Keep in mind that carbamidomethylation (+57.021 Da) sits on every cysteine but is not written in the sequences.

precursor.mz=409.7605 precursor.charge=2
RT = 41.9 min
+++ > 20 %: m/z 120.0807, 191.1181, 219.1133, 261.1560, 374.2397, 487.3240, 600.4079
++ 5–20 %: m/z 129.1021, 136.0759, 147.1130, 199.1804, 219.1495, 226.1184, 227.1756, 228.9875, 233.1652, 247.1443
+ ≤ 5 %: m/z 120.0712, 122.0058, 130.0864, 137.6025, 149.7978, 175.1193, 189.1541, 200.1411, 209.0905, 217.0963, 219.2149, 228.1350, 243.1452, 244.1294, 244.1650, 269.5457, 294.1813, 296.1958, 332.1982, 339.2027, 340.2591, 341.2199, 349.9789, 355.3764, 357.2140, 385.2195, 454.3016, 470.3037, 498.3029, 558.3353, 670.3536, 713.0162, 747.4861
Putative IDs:
#1 AFILGAVK (95%)
PTMs: none | Formula: C40H67N9O9 | Calculated monoisotopic mass: 817.5062 Da | Precursor mass error: +0.3 ppm | Intensity explained: 71% | Cleavages seen: 4 of 7 | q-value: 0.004 | Precursor neutral mass: 817.506 Da
Explained peaks:
mz,ion
120.0807,imm F
191.1181,a2
374.2397,y4
487.3240,y5
600.4079,y6
219.1133,b2
129.1021,y1-H2O
199.1804,int IL-CO
227.1756,int IL
147.1130,y1
130.0864,y1-NH3
228.1350,int GAV
244.1650,y5++
341.2199,int LGAV
332.1982,b3
357.2140,y4-NH3

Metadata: Sample details: organism: Metallosphaera javensis and Candidatus Micrarchaeota ARM-1; material: whole cells; treatment: co-culture with symbiont ARM-1. The peptides come from proteins digested with trypsin. Fragmentation was carried out by HCD, with Orbitrap Exploris 480 as the instrument.